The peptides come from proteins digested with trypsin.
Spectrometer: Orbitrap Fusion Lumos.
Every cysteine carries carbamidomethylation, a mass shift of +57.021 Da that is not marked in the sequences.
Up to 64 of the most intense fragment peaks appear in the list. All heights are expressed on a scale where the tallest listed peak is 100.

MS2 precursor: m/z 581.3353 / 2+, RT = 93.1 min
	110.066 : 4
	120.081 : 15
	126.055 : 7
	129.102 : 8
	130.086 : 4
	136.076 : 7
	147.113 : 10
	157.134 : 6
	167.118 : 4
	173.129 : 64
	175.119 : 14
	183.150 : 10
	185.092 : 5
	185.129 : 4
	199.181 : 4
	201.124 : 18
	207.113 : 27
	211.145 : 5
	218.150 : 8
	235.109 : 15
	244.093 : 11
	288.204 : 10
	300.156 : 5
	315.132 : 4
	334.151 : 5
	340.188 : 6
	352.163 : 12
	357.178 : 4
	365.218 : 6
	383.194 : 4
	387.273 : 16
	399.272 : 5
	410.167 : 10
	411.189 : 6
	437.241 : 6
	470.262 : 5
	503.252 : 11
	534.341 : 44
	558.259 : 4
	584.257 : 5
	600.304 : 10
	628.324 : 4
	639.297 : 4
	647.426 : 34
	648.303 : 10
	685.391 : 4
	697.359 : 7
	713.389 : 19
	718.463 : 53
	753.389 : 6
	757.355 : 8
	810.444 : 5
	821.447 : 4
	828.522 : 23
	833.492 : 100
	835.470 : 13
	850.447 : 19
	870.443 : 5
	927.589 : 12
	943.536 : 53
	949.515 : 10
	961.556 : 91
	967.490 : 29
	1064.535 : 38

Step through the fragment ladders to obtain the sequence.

Precursor m/z 581.3353 at 2+ works out to 1160.656 Da neutral mass.

The y series goes from the C-terminus, and its starting value is water plus a proton (19.018):
y1 175.119: +156.101 = R
y2 288.204: +113.085 = L/I
y3 387.273: +99.069 = V
y4 534.341: +147.068 = F
y5 647.426: +113.085 = L/I
y6 718.463: +71.037 = A
y7 833.492: +115.029 = D
y8 961.556: +128.064 = Q
Remaining mass between the last y ion and MH+: 200.11 = a gap, perhaps L/I + S, or T + V

The steps fix (200.11 Da)QDALFVLR, where a mass stands for residues that they leave open. Mass does not tell L from I, so L stands for either.

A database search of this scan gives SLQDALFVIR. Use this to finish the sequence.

- SL: calculated 200.116, observed 200.11
Whole peptide: calculated 1160.655 Da, measured 1160.656.

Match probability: 0.99
Fragment assignments:
y7: 833.492
y8: 961.556
a2: 173.129
y8-H2O: 943.536
y6: 718.463
y4: 534.341
y5: 647.426
b2: 201.124
y3: 387.273
Imm-F: 120.081
y1: 175.119
int. QD: 244.093
y2: 288.204
int. AL-CO: 157.134
int. DAL: 300.156
int. AL: 185.129
int. LQD: 357.178
int. QDA: 315.132